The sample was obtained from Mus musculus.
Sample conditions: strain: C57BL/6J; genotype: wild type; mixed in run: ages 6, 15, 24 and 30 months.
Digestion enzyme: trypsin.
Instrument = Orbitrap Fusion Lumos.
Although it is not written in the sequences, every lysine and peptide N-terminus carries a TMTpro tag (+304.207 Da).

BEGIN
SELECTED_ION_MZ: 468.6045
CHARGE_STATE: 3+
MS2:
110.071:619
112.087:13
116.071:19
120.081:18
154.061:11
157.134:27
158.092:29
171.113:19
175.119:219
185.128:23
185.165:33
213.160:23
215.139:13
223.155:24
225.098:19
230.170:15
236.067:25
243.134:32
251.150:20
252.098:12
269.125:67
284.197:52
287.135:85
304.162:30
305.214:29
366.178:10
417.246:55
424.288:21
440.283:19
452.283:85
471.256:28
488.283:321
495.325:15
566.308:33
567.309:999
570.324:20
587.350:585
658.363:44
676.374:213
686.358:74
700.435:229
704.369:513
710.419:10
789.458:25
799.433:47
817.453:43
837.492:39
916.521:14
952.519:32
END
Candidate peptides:
1) FDHLVAIER (99%)
Mods: only the fixed ones | Elemental formula: C58[13C]7H103N15[15N]2O17 | Cleavages seen: 8 of 8 | Protein: D-glutamate cyclase, mitochondrial (Dglucy, Q8BH86) | Protein's organism: Mus musculus | Measured neutral mass: 1402.792 Da
Annotated peaks:
| m/z | ion |
|---|---|
| 567.309 | b2 |
| 110.071 | H immonium |
| 587.350 | y5 |
| 704.369 | b3 |
| 488.283 | y4 |
| 700.435 | y6 |
| 175.119 | y1 |
| 676.374 | a3 |
| 287.135 | y2-NH3 |
| 452.283 | b1 |
| 686.358 | b3-H2O |
| 417.246 | y3 |
| 284.197 | LVA internal |
| 817.453 | b4 |
| 837.492 | y7 |
| 185.165 | LV-CO internal |
| 952.519 | y8 |
| 243.134 | IE internal |
| 304.162 | y2 |
| 305.214 | whole tag |
| 158.092 | y1-NH3 |
| 471.256 | y4-NH3 |
| 157.134 | AI-CO internal |
| 789.458 | a4 |
| 223.155 | HL-CO internal |
| 213.160 | LV internal |
| 185.128 | AI internal |
| 424.288 | a1 |
| 251.150 | HL internal |
| 570.324 | y5-NH3 |
| 171.113 | VA internal |
| 120.081 | F immonium |
| 916.521 | b5 |
| 112.087 | R-NH3 immonium |
| 215.139 | IE-CO internal |
| 366.178 | DHL internal |